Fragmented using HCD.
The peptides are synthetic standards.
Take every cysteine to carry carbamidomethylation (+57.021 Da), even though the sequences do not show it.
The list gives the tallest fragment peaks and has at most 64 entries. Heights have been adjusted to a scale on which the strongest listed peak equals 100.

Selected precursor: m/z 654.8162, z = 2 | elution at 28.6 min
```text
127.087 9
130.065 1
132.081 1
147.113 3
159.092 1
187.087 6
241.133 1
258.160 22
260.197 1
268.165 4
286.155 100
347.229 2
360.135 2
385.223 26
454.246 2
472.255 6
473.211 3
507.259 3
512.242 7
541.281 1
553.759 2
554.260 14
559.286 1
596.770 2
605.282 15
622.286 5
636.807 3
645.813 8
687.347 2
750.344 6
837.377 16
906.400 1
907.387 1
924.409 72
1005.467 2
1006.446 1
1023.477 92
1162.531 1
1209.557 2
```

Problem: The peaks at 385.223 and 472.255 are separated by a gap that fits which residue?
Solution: The gap equals 87.032 and corresponds to serine (S), which has a residue mass of 87.032.

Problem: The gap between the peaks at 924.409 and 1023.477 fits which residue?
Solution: Taking the difference yields 99.068, in agreement with valine (V), residue mass 99.068.

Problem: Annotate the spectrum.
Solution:
m/z 147.113: y1
m/z 159.092: W immonium
m/z 258.160: a2
m/z 260.197: y2
m/z 286.155: b2
m/z 347.229: y3
m/z 385.223: b3
m/z 454.246: b4-H2O
m/z 472.255: b4
m/z 507.259: y4
m/z 512.242: y9++
m/z 541.281: b5-H2O
m/z 559.286: b5
m/z 596.770: y10-NH3++
m/z 605.282: y10++
m/z 622.286: y5
m/z 645.813: parent-H2O++
m/z 687.347: b6
m/z 750.344: y6
m/z 837.377: y7
m/z 906.400: y8-H2O
m/z 907.387: y8-NH3
m/z 924.409: y8
m/z 1005.467: y9-H2O
m/z 1006.446: y9-NH3
m/z 1023.477: y9
m/z 1209.557: y10

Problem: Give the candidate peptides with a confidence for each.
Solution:
#1 VWVSSQDCSLK - 0.99

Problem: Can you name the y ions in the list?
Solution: y1, y2, y3, y4, y5, y6, y7, y8, y9 and y10.

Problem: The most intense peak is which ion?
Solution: m/z: 286.155 | Ion: b2 | Description: the first 2 residues (VW), charge 1+

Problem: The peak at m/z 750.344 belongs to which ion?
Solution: At m/z 750.344 the ion is y6, which denotes the last 6 residues (QDCSLK), charge 1+.